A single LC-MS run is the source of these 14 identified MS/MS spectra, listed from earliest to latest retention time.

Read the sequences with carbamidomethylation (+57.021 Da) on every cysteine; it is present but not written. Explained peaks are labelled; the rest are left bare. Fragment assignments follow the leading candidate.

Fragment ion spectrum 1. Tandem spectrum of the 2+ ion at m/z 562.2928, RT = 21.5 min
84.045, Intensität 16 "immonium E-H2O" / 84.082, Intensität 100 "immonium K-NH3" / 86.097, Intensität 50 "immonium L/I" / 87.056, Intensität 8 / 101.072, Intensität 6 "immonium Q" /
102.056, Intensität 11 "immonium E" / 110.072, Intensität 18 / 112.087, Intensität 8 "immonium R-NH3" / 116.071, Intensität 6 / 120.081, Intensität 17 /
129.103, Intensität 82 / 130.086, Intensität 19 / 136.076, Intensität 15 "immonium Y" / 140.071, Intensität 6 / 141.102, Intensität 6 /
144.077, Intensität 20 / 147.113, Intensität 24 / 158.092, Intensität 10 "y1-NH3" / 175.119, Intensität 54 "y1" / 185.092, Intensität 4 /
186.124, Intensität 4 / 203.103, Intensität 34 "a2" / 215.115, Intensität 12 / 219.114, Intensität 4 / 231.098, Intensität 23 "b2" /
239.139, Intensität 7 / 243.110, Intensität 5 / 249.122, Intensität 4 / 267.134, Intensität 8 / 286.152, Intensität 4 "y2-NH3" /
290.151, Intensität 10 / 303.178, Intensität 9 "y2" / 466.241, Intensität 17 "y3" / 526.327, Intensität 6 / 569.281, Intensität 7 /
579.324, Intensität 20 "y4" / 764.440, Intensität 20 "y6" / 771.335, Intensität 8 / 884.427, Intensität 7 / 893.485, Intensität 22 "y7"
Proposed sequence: TEEGKIYQR - secure
Molecular formula: C48H78N14O17; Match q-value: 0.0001; Order not shown by the fragments: T1-E2, G4-K5

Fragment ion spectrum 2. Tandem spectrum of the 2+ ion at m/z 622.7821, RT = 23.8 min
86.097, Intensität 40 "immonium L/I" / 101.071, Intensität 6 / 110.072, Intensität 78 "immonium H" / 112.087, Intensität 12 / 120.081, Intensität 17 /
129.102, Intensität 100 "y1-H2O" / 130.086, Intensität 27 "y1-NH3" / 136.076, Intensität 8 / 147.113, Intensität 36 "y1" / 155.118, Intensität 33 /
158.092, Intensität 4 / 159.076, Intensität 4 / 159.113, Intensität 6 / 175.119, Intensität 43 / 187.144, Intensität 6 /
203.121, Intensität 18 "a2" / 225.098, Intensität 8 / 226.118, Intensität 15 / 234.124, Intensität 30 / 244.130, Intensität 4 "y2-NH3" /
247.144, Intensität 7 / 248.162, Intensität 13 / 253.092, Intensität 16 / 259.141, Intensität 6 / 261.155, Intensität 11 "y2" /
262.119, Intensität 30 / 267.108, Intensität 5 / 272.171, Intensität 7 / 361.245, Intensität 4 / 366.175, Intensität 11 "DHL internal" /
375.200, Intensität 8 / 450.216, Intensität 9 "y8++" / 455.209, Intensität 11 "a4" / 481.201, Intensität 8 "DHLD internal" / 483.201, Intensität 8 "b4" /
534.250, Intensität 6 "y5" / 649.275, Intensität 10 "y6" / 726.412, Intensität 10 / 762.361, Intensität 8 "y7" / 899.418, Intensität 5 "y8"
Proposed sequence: VMDHLDDGTNK - secure
Molecular formula: C50H81N15O20S; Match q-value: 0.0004; Order not shown by the fragments: V1-D3, D7-T9

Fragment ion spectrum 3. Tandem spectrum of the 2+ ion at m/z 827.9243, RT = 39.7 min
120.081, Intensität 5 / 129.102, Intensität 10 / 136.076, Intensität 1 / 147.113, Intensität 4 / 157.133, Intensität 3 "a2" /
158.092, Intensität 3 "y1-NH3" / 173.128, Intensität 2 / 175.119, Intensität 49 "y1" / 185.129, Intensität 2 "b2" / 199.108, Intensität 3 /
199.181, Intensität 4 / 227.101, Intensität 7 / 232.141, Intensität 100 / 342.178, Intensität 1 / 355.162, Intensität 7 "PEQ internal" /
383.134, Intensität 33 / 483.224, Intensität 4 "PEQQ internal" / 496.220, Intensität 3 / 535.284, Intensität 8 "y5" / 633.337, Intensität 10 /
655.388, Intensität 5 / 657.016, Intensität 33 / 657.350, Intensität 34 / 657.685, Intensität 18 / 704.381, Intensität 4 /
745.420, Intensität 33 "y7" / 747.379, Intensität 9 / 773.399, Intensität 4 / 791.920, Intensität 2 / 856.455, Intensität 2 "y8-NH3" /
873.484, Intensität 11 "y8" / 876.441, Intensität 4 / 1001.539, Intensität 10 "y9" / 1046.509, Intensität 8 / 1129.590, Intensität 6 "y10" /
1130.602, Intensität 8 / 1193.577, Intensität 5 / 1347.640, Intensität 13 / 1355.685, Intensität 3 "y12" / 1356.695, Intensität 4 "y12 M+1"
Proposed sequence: ALDPEQQQPISSVSR - secure
Molecular formula: C69H115N21O26; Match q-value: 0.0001; Order not shown by the fragments: A1-L2, P4-E5, P9-I10, S11-S14

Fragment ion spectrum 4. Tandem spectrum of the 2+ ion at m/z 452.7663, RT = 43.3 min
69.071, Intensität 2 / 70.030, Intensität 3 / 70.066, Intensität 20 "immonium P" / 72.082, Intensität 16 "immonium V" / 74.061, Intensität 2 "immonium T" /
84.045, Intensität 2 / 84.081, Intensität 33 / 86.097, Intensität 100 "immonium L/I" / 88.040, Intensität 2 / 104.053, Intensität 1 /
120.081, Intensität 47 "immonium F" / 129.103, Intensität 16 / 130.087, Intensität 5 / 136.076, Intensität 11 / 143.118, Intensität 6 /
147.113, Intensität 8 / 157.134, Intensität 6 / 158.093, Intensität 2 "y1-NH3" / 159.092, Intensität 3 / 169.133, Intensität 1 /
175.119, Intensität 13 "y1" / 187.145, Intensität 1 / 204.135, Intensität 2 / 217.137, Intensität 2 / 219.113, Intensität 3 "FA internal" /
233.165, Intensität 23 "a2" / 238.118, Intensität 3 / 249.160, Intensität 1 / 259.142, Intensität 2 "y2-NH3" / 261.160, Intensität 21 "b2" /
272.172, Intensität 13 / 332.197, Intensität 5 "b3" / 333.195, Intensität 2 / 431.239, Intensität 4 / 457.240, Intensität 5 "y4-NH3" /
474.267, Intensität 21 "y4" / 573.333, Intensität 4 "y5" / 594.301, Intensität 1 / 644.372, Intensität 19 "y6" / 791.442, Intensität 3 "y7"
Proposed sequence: LFAVPTTR - secure
Molecular formula: C42H69N11O11; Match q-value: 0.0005; Order not shown by the fragments: P5-T7

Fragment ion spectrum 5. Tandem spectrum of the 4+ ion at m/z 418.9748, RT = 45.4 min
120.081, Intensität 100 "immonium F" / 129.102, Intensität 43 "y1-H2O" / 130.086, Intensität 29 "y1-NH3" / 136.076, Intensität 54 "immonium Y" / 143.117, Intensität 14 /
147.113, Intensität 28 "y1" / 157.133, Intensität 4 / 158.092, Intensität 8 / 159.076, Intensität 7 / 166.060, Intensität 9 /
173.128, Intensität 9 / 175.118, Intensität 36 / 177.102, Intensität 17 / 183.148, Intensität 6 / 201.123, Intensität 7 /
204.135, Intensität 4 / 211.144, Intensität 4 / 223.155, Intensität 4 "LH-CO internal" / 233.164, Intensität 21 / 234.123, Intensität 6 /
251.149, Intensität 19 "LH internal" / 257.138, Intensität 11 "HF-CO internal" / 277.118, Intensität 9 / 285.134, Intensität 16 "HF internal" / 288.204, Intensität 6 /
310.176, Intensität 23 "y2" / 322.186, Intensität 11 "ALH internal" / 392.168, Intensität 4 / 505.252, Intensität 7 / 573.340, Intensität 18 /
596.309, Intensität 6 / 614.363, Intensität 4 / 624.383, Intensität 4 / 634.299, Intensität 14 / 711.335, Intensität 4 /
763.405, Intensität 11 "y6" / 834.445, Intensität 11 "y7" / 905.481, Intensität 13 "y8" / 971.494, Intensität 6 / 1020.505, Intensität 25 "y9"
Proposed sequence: AALHFIDAAARPEYK - probable
Molecular formula: C77H117N21O21; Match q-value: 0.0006; Order not shown by the fragments: A1-I6, A10-E13

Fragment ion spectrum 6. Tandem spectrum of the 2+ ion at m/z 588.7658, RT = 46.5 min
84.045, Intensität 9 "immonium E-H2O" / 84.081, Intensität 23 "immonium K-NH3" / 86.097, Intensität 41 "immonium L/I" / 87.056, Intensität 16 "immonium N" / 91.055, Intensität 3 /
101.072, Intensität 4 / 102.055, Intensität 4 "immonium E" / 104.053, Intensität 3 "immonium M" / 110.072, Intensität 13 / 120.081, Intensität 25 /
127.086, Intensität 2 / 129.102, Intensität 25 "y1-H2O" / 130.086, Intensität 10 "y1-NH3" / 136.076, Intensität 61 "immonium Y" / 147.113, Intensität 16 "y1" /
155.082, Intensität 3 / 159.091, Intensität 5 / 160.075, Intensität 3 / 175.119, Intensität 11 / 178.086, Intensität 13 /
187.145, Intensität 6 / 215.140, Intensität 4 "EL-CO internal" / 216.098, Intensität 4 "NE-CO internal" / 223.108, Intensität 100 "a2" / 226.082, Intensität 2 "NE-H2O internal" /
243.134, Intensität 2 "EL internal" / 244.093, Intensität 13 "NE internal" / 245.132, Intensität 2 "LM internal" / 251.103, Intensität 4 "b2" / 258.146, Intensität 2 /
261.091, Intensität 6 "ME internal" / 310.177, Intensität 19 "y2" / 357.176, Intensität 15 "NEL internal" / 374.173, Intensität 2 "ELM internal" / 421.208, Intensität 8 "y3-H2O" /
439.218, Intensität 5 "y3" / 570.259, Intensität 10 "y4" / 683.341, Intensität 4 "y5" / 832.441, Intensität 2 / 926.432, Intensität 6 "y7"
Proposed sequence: SYNELMEYK - secure
Molecular formula: C52H77N11O18S; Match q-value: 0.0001; Order not shown by the fragments: S1-Y2, N3-E4

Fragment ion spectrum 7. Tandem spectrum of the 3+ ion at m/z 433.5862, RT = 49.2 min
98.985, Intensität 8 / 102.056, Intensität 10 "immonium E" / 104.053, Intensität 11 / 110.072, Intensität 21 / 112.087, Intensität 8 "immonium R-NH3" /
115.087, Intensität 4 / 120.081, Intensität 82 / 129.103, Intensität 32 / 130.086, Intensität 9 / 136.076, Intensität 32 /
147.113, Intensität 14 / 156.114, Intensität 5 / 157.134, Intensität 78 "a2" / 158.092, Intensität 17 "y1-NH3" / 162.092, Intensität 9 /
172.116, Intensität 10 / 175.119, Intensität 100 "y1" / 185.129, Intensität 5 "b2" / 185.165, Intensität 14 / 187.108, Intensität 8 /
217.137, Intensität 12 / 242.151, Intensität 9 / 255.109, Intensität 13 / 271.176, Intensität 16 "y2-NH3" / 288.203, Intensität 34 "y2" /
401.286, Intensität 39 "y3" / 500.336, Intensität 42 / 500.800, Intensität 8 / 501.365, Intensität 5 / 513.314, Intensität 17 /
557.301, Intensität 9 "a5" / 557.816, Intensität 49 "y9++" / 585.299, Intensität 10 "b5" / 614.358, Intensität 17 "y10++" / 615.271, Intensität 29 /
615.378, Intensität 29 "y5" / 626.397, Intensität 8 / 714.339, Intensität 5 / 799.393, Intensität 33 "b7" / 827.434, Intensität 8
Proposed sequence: AIDREVDVILR - secure
Molecular formula: C56H99N17O18; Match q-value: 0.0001; Order not shown by the fragments: D3-E5

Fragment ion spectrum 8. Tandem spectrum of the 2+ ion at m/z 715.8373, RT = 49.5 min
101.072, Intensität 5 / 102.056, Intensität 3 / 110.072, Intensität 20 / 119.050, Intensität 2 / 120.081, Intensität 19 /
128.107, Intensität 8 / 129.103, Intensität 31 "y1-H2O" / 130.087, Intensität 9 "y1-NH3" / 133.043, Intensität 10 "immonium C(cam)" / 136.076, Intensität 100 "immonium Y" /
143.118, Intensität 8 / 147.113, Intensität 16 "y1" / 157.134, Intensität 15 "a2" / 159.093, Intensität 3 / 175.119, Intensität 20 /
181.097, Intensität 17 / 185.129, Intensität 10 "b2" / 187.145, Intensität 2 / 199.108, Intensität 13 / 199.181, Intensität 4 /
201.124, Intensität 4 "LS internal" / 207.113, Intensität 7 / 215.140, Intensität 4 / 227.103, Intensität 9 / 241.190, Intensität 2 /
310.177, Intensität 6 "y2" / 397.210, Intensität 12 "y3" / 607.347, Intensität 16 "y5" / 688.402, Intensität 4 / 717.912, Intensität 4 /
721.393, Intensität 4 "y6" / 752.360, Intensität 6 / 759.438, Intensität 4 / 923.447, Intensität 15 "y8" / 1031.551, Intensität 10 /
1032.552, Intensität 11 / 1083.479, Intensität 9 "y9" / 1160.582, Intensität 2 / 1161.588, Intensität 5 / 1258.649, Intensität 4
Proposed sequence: LAYCSDNPLSYK - secure
Molecular formula: C63H95N15O21S; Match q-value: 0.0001; Order not shown by the fragments: L1-A2, S5-D6, P8-L9

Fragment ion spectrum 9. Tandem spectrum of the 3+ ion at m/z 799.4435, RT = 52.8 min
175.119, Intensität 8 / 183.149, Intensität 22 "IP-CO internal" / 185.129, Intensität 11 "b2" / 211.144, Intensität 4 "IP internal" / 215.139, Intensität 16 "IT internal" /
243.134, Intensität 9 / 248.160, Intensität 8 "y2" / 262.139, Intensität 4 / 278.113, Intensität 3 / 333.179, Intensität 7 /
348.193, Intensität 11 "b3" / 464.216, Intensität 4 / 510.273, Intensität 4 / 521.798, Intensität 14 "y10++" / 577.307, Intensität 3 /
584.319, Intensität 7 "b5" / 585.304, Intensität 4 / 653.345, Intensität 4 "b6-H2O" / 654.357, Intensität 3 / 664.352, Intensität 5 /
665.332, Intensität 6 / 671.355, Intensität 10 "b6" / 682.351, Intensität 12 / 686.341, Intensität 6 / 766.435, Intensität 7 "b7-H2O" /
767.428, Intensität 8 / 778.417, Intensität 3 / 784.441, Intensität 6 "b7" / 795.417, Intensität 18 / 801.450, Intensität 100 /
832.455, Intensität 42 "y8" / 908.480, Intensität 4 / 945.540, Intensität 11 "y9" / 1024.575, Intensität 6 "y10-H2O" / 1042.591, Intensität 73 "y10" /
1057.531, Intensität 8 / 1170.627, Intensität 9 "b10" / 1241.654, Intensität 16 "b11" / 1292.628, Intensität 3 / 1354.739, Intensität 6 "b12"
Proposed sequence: IAYVHSLKEEAIPIGNQTAITK - secure
Molecular formula: C108H178N28O33; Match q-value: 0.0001; Order not shown by the fragments: I1-A2, V4-H5, K8-E10, G15-I20, T21-K22

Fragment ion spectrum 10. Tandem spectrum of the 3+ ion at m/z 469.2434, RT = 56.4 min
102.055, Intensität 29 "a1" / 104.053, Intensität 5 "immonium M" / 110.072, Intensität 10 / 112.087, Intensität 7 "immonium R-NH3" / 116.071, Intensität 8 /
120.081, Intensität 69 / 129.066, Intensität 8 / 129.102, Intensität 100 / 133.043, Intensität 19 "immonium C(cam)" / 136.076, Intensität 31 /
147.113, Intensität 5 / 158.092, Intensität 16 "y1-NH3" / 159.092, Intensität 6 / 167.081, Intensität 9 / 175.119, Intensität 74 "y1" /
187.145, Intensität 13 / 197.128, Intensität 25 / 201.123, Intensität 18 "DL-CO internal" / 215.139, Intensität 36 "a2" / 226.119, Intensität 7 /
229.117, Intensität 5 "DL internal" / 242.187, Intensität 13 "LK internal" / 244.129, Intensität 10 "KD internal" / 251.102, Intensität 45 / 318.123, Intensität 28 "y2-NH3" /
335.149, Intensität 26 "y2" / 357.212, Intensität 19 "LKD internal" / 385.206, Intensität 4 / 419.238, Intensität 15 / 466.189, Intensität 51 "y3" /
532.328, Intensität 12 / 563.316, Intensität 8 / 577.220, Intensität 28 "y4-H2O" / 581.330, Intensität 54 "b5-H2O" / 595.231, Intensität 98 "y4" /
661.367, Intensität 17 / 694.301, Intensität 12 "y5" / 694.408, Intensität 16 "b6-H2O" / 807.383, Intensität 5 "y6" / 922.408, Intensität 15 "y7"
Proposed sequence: EILKDLVEMCR - secure
Molecular formula: C59H104N16O19S2; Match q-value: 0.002; Order not shown by the fragments: E1-K4

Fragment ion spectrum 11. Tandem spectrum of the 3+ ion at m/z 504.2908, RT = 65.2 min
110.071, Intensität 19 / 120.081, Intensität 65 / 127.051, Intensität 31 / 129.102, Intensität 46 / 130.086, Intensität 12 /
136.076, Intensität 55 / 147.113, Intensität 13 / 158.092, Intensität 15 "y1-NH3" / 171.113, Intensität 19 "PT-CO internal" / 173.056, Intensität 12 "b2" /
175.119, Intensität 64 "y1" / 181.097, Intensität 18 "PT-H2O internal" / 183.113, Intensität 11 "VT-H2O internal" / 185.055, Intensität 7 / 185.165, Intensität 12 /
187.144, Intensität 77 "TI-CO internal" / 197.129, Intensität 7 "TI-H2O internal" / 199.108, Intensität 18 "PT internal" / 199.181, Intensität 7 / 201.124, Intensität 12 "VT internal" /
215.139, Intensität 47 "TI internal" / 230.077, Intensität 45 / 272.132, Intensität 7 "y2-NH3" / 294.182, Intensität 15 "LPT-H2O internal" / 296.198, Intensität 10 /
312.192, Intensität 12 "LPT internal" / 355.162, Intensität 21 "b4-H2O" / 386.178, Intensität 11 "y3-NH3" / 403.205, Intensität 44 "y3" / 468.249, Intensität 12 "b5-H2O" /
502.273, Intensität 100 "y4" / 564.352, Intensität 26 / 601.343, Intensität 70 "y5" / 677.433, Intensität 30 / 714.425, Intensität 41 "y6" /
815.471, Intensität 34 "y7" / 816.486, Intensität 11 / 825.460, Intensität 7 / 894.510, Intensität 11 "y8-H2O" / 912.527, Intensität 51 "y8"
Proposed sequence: GDVTILPTLVVNNR - secure
Molecular formula: C66H115N19O21; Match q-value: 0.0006; Order not shown by the fragments: G1-D2, V3-L6

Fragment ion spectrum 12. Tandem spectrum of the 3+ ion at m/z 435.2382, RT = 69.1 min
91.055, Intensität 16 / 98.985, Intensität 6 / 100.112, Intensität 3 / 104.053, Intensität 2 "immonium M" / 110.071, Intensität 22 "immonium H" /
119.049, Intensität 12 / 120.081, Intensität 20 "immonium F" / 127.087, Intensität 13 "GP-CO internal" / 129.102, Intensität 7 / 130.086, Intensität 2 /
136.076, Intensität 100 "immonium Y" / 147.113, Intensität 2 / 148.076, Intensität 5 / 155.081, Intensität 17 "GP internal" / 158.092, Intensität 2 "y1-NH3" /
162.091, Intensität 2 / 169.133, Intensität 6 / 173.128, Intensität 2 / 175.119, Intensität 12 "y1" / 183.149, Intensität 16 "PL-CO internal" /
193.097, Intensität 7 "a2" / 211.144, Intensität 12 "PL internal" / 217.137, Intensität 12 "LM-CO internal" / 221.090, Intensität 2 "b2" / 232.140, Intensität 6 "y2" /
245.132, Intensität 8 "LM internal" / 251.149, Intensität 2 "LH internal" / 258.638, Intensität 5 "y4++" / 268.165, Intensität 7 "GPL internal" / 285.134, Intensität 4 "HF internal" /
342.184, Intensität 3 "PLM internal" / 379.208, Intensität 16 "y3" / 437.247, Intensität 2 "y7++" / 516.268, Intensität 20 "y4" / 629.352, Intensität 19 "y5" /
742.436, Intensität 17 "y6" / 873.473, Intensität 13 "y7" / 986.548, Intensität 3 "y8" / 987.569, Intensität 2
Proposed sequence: YGPLMLLHFGR - secure
Molecular formula: C62H94N16O13S; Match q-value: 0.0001; Order not shown by the fragments: Y1-G2

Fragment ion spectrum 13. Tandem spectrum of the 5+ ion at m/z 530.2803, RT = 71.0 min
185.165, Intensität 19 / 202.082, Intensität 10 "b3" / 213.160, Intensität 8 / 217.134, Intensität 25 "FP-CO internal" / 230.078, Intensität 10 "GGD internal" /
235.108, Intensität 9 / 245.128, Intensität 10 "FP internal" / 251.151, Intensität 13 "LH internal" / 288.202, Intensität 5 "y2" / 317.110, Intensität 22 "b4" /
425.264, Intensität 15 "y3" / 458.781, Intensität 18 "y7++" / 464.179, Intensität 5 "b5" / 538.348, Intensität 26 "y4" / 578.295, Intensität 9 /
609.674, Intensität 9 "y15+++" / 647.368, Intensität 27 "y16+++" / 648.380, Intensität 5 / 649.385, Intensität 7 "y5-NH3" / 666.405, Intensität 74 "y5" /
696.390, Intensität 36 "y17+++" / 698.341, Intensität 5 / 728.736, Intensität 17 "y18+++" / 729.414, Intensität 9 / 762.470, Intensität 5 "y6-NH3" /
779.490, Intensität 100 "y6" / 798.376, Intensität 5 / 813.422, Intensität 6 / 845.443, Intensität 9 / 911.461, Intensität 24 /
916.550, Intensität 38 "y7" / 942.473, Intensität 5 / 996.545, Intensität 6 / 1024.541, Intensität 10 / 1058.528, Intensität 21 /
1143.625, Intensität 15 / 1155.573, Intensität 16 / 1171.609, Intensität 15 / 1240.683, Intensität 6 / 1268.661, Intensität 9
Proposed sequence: SGGDFPFLSRPDEVNLHLQLHLR - secure
Molecular formula: C119H183N35O34; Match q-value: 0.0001; Order not shown by the fragments: S1-G3, S9-L16, L22-R23

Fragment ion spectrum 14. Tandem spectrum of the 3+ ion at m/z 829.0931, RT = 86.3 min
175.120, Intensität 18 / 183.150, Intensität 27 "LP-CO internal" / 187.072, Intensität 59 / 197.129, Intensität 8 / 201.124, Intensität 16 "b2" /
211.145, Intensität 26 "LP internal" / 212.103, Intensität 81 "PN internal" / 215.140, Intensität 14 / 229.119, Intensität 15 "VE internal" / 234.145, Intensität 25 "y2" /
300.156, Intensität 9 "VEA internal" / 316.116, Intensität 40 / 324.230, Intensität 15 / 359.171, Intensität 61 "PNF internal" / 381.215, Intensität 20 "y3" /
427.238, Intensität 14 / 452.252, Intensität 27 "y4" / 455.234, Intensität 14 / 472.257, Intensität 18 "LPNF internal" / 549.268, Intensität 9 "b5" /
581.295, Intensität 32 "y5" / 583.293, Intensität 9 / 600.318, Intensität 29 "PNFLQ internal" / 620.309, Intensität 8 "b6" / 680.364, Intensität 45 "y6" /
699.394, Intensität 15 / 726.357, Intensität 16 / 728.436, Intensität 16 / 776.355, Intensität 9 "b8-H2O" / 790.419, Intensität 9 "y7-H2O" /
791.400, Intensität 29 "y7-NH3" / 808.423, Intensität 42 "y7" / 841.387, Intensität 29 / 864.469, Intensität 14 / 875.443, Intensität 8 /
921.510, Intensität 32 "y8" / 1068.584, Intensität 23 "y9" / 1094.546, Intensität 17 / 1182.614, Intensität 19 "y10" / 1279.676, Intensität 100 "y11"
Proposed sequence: LSNYAASSVEALPNFLQVEAFSK - secure
Molecular formula: C113H173N27O36; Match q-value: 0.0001; Order not shown by the fragments: L1-S2, N3-A5, S7-L12, S22-K23

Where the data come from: In terms of species, the sample is from Arabidopsis thaliana. The sample: strain: Col-0; material: roots; treatment: naphthyl acetic acid; dose: 5 µM; time: 3 days after treatment (17 days growth); medium: 0.3x Murashige and Skoog, 1% sucrose, liquid; extract: anti-GFP co-immunoprecipitation of crosslinked microsomes. Cleaved with trypsin. MS/MS acquired on Q Exactive.